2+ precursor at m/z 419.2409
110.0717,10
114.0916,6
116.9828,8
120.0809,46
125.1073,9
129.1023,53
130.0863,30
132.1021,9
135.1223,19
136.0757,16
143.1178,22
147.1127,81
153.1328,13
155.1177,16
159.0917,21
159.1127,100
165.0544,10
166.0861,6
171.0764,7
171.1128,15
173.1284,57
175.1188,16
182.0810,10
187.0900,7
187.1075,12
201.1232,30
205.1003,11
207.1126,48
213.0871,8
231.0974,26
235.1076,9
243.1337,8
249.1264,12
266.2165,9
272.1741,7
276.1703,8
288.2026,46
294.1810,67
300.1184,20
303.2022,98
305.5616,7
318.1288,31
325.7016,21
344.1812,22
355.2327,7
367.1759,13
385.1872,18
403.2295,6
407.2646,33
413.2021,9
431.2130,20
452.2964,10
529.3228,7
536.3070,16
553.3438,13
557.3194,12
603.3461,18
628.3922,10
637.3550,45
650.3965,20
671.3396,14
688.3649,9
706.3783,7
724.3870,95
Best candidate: LSTELFK
Confidence: tentative
Close rivals: LSTEIFK, tentative
Interpreted peaks (top candidate):
immonium F 120.0809
y1-H2O 129.1023
y1-NH3 130.0863
y1 147.1127
a2 173.1284
b2 201.1232
y2-H2O 276.1703
y2 294.1810
int(STE-H2O) 300.1184
int(STE) 318.1288
int(TEL) 344.1812
y3 407.2646
b4-H2O 413.2021
b4 431.2130
y4 536.3070
y5 637.3550
y6-H2O 706.3783
y6 724.3870

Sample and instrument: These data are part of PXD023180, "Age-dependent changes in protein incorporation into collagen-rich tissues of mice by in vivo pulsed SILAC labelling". Sample: Mus musculus. Sample conditions: treatment: pulsed SILAC heavy lysine diet. Digestion of the proteins employed trypsin. Spectra were acquired by HCD fragmentation.